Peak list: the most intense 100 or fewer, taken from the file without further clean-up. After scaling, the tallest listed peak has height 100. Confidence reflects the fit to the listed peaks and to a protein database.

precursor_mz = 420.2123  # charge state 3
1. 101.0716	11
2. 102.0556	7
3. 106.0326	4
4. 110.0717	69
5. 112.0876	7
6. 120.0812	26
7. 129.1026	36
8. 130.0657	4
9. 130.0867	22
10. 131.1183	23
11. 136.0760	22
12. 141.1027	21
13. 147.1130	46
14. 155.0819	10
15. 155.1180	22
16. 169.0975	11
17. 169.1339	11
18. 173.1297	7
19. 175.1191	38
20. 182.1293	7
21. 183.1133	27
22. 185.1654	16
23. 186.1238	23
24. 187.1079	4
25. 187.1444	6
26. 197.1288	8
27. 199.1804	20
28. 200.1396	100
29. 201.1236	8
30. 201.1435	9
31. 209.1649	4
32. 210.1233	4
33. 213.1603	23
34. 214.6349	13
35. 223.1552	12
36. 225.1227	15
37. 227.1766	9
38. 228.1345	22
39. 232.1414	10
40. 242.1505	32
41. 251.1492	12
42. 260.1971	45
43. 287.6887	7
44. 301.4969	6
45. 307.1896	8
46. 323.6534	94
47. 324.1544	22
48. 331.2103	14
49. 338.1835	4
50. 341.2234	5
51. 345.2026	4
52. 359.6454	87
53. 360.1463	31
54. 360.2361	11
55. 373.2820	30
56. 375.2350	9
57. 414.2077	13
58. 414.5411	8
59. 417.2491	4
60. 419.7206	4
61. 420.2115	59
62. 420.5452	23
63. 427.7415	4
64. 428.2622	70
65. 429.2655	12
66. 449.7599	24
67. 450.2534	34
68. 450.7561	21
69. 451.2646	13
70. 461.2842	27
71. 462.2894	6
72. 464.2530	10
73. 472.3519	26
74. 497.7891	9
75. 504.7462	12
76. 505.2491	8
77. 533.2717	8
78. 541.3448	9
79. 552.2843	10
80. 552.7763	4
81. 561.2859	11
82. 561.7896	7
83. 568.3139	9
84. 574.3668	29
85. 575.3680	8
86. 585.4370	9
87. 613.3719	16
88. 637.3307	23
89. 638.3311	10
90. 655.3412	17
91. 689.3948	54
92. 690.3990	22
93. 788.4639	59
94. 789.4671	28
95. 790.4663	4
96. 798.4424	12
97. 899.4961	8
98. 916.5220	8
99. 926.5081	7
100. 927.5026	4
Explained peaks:
- 175.12: y1 +R
- 232.14: y2 +G
- 331.21: y3 +V
- 428.26: y4 +P
- 214.63: y4++
- 541.34: y5 +L
- 504.75: y9++
- 561.29: y10++ +L
- 251.15: b2 +HL
- 338.18: b3 +S
- 451.26: b4 +I
- 359.65: b6++ +ND(+37.95)
- 552.28: y10-H2O++
- 552.78: y10-NH3++
- 223.16: a2
- 414.21: prec-H2O+++
- 420.21: prec+++
- 110.07: immonium H
- 112.09: immonium R-NH3
- 360.15: b6++ iso1
- 414.54: prec-H2O+++ iso1
- 420.55: prec+++ iso1
- 429.27: y4 iso1
- 505.25: y9++ iso1
- 561.79: y10++ iso1
Best candidate: HLSINDLPVGR + a calcium ion in place of two protons (+37.947 Da) (site open)
Conf.: 90%
Protein match: Thioredoxin-dependent peroxide reductase, mitochondrial (PRDX3, A0A8V0XEE4) | Residues: 227-237 | Taxon: Gallus gallus | Precursor neutral mass: 1257.615 Da

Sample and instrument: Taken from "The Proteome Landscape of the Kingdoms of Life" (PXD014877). Experimental condition: organism: Gallus gallus; fraction: high-pH fraction 7. Digestion was done with trypsin. Precursors were fragmented using HCD; instrument: Q Exactive.